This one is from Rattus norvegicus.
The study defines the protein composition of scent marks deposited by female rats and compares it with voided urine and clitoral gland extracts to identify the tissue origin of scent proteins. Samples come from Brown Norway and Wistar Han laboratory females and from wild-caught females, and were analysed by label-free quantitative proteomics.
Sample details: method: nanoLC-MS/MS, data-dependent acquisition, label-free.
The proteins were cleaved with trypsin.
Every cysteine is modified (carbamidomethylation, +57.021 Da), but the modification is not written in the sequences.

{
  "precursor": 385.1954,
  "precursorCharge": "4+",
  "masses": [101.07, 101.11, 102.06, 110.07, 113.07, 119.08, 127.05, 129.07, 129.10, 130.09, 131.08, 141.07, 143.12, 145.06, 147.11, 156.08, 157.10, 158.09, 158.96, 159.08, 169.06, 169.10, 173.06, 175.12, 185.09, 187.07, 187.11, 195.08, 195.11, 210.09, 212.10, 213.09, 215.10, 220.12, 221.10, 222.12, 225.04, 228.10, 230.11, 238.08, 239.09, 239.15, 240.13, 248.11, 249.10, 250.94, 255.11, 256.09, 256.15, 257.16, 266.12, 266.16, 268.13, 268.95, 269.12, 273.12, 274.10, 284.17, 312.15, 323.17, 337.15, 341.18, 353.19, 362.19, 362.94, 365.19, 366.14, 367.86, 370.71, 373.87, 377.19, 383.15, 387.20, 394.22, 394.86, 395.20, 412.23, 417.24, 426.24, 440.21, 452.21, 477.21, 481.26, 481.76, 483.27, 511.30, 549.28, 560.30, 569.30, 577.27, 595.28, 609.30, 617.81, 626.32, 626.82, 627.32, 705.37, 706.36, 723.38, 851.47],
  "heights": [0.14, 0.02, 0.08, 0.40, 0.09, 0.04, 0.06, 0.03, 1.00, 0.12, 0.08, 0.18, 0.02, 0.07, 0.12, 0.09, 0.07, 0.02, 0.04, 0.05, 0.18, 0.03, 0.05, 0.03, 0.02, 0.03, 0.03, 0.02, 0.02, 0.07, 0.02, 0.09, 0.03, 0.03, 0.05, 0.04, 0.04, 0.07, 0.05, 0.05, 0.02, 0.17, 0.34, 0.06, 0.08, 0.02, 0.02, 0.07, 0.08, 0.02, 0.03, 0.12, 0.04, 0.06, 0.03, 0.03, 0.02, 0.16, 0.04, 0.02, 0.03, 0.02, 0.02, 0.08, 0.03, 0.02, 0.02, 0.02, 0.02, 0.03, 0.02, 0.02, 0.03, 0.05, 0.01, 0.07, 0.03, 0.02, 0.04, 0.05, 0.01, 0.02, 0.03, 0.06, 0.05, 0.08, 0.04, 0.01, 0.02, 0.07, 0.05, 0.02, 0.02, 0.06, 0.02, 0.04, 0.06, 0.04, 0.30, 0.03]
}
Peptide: EGVDGTQKPDVQHK, 99%
Mods: none
Monoisotopic mass: 1536.7532 Da
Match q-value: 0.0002
Species: Rattus norvegicus
Observed mass: 1536.752 Da
Order not shown by the fragments: E1-G2, G5-Q7
Ions assigned: y(1) +K = 147.11; y(2) +H = 284.17; y(3) +Q = 412.23; y(4) +V = 511.30; y(4)²⁺ = 256.15; y(5) +D = 626.32; y(6) +P = 723.38; y(6)²⁺ = 362.19; y(7) +K = 851.47; y(7)²⁺ = 426.24; y(10)²⁺ +GTQ = 569.30; y(11)²⁺ +D = 626.82; b(2) +EG = 187.07; y(1)-H2O = 129.10; y(1)-NH3 = 130.09; y(2)-H2O = 266.16; y(3)-H2O = 394.22; y(3)-NH3 = 395.20; y(5)-NH3 = 609.30; y(6)-H2O = 705.37; y(6)-H2O²⁺ = 353.19; y(7)-H2O²⁺ = 417.24; y(8)-H2O²⁺ = 481.26; y(8)-NH3²⁺ = 481.76; y(10)-H2O²⁺ = 560.30; y(11)-H2O²⁺ = 617.81; b(2)-H2O = 169.06; b(3)-H2O = 268.13; b(4)-H2O = 383.15; a(1) = 102.06; a(2) = 159.08; int(DGT-H2O) = 256.09; int(DGT) = 274.10; int(PDV) = 312.15; int(KPD) = 341.18; int(VQH) = 365.19; int(PDVQ) = 440.21; int(PDVQH) = 577.27; Q immonium = 101.07; K immonium = 101.11; H immonium = 110.07